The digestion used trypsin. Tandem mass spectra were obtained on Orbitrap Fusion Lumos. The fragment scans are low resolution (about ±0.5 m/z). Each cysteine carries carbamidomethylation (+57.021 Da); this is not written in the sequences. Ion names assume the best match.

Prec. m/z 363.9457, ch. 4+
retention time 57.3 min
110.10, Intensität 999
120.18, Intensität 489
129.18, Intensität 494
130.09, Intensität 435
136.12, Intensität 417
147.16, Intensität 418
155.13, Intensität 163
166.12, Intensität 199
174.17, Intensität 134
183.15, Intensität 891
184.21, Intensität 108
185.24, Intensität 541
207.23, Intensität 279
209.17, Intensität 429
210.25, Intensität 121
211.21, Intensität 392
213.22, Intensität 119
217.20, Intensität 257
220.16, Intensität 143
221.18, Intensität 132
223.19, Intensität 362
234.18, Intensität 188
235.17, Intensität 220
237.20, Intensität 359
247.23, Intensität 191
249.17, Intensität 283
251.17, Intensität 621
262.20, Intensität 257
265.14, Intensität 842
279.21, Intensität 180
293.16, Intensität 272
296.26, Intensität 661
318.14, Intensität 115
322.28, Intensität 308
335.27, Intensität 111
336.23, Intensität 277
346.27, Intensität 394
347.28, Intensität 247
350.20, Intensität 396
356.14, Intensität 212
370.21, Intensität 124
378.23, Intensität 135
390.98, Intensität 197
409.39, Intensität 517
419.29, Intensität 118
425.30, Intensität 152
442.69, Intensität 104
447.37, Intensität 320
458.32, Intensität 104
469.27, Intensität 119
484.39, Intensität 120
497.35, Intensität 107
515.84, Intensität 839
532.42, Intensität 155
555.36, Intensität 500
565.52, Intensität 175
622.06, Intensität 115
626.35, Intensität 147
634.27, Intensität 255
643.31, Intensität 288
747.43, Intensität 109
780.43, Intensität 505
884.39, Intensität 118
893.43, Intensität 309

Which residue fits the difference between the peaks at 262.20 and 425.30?
Peak-to-peak difference 163.10; matches tyrosine (Y), residue mass 163.06.

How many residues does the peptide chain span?
Residue count: 11.

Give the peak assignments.
ion	m/z
y1	147.16
y2	262.20
y3	425.30
y3++	213.22
y4	643.31
y4++	322.28
y5	780.43
y5++	390.98
y6	893.43
y6++	447.37
y7++	515.84
y8++	565.52
y9++	622.06
b2	211.21
y1-H2O	129.18
a2	183.15
a3	296.26
immonium H	110.10
immonium Y	136.12

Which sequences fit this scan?
LPLVHLHW[Dioxidation]YDK
Confidence in the match: 0.90